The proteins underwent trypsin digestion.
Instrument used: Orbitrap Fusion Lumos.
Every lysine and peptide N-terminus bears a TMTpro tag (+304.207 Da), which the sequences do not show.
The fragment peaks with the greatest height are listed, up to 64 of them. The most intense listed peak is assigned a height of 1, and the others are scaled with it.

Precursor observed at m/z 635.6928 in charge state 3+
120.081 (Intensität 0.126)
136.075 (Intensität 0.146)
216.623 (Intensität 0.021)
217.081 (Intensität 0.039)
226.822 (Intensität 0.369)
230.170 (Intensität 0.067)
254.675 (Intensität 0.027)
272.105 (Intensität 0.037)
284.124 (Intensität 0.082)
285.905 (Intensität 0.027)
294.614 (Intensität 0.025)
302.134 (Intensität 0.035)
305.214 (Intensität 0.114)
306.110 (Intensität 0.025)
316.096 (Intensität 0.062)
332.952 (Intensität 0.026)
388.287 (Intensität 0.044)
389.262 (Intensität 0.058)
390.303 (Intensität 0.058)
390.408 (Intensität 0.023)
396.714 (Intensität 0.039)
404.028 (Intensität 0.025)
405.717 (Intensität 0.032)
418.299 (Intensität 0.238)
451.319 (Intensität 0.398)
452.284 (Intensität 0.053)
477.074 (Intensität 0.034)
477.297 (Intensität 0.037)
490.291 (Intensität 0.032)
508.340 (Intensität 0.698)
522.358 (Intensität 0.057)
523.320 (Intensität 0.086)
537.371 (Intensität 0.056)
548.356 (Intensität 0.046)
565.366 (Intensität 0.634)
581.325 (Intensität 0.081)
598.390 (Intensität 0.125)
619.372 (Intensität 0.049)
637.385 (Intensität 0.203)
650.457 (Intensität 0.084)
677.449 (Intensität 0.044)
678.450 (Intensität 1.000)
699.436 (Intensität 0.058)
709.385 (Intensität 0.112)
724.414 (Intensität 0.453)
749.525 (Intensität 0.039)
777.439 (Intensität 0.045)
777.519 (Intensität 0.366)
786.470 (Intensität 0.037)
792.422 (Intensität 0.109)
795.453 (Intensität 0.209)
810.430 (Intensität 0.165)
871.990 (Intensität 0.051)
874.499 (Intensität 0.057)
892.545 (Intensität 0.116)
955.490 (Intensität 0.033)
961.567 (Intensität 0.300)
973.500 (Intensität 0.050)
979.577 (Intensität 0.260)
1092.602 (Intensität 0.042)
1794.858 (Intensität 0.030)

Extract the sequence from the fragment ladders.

From precursor m/z 635.6928 and charge 3+, the neutral mass comes to 1904.057 Da.

y ions in order from the C-terminus, measured from water plus a proton (19.018):
y1 451.319: +432.301 = K(+304.21)
y2 508.340: +57.021 = G
y3 637.385: +129.045 = E
y4 724.414: +87.029 = S
y5 795.453: +71.039 = A
Gap between the last y ion and the whole peptide (MH+): 1109.61 = a gap (residues unknown)

b ladder as read from the N-terminus, with a proton (1.007) as the base:
b1 418.299: +417.292 = L/I with the terminal +304.21
b2 565.366: +147.067 = F
b3 678.450: +113.084 = L/I
b4 777.519: +99.069 = V
b5 892.545: +115.026 = D
b6 979.577: +87.032 = S

From b 979.577, y 795.453 and the neutral mass: 131.04 = M

The spectrum is assigned to LFIVDSMASEGK, calculated mass 1904.057 Da. The ladders do not distinguish L from I.

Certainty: 99%
Identified fragments: F immonium at 120.081, internal-SE at 217.081, y2²⁺ at 254.675, internal-VDS-H2O at 284.124, internal-VDS at 302.134, cleaved tag at 305.214, a1 at 390.303, b1 at 418.299, y1 at 451.319, y2 at 508.340, a2 at 537.371, b2 at 565.366, y3-H2O at 619.372, y3 at 637.385, a3 at 650.457, b3 at 678.450, y4 at 724.414, a4 at 749.525, y5-H2O at 777.439, b4 at 777.519, y5 at 795.453, b5 at 892.545, b6-H2O at 961.567, b6 at 979.577, b7-H2O at 1092.602
Likely interfering peptide: FEQTYFSTFK (3+, m/z 636.01): b2 at 581.325, y2 at 598.390, y3 at 699.436, b3 at 709.385, y4 at 786.470, b4 at 810.430, b5 at 973.500